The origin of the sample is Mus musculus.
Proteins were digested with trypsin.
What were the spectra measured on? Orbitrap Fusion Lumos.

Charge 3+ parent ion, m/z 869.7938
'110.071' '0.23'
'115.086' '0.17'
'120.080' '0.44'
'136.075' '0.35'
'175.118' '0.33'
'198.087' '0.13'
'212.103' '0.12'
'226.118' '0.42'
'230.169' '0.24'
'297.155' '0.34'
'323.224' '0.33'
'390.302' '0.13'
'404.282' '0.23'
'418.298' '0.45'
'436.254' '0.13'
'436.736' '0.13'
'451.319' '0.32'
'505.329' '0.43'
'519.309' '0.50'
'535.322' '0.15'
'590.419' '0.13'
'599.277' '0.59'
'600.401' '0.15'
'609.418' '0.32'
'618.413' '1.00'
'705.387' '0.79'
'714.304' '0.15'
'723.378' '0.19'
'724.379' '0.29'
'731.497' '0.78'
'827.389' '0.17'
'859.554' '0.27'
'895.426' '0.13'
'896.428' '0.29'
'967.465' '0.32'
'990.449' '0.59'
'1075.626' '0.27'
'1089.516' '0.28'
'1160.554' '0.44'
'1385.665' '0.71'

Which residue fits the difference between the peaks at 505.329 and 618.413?
A gap of 113.084 fits leucine or isoleucine (L/I), residue mass 113.084.

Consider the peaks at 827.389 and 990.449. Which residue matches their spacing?
The gap equals 163.060 and corresponds to tyrosine (Y), which has a residue mass of 163.063.

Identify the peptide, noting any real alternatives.
1. (tmtpro)-ISLLQSEFPQAVYIDSYSSR (0.99)

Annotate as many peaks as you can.
120.080 is imm F; 136.075 is imm Y; 175.118 is y1; 226.118 is internal PQ; 297.155 is internal PQA; 390.302 is a1; 418.298 is b1; 505.329 is b2; 590.419 is a3; 599.277 is y5; 600.401 is b3-H2O; 618.413 is b3; 714.304 is y6; 731.497 is b4; 827.389 is y7; 859.554 is b5; 990.449 is y8; 1075.626 is b7; 1089.516 is y9; 1160.554 is y10; 1385.665 is y12

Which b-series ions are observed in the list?
b1, b2, b3, b4, b5 and b7.

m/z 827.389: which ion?
Ion y7 is the peak at m/z 827.389: the last 7 residues (IDSYSSR), charge 1+.